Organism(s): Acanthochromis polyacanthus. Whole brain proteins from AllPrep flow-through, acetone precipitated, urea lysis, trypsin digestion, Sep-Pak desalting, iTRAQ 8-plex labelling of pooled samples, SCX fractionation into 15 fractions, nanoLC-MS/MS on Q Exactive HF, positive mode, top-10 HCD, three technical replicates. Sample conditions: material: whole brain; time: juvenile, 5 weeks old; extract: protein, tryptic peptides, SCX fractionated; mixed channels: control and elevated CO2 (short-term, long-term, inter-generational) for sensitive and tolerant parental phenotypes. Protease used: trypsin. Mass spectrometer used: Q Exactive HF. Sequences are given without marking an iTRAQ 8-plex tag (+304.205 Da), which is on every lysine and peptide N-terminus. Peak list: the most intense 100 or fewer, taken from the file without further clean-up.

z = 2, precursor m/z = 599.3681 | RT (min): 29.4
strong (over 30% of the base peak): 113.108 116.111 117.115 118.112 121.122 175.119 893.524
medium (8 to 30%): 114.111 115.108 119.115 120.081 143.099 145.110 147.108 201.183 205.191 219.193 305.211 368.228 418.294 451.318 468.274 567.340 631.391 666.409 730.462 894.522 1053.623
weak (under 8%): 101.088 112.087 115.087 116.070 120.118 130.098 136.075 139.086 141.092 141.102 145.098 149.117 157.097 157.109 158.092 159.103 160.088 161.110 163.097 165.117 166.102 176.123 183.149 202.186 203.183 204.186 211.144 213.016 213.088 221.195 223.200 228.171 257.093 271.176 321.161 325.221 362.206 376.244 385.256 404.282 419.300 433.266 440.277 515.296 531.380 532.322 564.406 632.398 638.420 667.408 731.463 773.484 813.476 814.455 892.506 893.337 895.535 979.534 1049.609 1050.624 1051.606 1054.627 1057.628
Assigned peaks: 175.119 [y1], 385.256 [y3], 532.322 [y4], 631.391 [y5], 730.462 [y6], 468.274 [b1], 567.340 [b2], 666.409 [b3], 813.476 [b4], 157.109 [y1-H2O], 158.092 [y1-NH3], 271.176 [y2-NH3], 368.228 [y3-NH3], 515.296 [y4-NH3], 892.506 [b5-H2O], 440.277 [a1], 638.420 [a3], 112.087 [imm R-NH3], 136.075 [imm Y], 305.211 [cleaved tag], 113.108 [tag reporter], 114.111 [tag reporter], 115.108 [tag reporter], 116.111 [tag reporter], 117.115 [tag reporter], 118.112 [tag reporter], 119.115 [tag reporter], 120.118 [tag reporter], 121.122 [tag reporter], 176.123 [y1 iso1], 632.398 [y5 iso1], 667.408 [b3 iso1], 731.463 [y6 iso1]
Suggested sequence: YVVFPLR
ID confidence: very high, 99%
Calculated monoisotopic mass: 1196.7224 Da
Precursor error: -0.7 ppm
Share of listed intensity explained: 64%
Bond coverage: 5 of 6
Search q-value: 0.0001
Taxon: Acanthochromis polyacanthus
Precursor neutral mass: 1196.722 Da
Order not shown by the fragments: P5-L6